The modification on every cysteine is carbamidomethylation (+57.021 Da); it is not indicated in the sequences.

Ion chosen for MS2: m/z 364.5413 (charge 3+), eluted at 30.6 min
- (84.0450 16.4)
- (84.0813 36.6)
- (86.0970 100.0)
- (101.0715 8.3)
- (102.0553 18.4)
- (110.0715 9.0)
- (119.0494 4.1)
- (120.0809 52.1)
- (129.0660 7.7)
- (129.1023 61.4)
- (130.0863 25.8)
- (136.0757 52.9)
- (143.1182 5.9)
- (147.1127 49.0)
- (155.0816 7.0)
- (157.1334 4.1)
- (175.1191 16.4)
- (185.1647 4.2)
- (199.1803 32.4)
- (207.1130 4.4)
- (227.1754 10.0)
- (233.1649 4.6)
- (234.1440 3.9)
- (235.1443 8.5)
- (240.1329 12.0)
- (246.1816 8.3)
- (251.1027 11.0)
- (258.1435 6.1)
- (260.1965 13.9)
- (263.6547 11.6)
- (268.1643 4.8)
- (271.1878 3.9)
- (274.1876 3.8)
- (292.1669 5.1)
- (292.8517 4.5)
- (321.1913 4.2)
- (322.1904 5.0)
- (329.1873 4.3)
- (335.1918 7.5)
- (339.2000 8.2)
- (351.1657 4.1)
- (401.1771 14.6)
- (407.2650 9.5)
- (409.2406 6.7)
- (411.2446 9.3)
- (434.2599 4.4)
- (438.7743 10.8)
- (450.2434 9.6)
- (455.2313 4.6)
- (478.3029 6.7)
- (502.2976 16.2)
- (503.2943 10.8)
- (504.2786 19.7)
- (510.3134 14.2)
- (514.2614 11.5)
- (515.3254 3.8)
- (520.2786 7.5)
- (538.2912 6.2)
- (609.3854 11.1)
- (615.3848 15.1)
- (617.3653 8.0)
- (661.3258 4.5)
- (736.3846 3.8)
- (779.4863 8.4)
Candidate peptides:
1. QKVEEAFLK (almost certain, 99%)
Modified residues: none
Molecular formula: C50H82N12O15
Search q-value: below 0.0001
Source protein: PAT complex subunit CCDC47 (100120546, A0A7M7HIU4)
Position in protein: 401-409
Organism: Nasonia vitripennis
Precursor neutral mass: 1090.602 Da
Interpreted peaks: 86.10 = immonium L/I | 129.10 = y1-H2O | 120.08 = b2-H2O^2 | 147.11 = y1 | 84.08 = immonium K-NH3 | 130.09 = y1-NH3 | 102.06 = immonium E | 84.05 = immonium E-H2O | 260.20 = y2 | 240.13 = b2-NH3 | 407.27 = y3 | 101.07 = a1 | 339.20 = b3-NH3 | 478.30 = y4 | 736.38 = y6

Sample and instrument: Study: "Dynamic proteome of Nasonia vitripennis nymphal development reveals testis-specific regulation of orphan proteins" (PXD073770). Taxonomy: Nasonia vitripennis. Digestion of the proteins employed trypsin. The measurements were made on Q Exactive HF.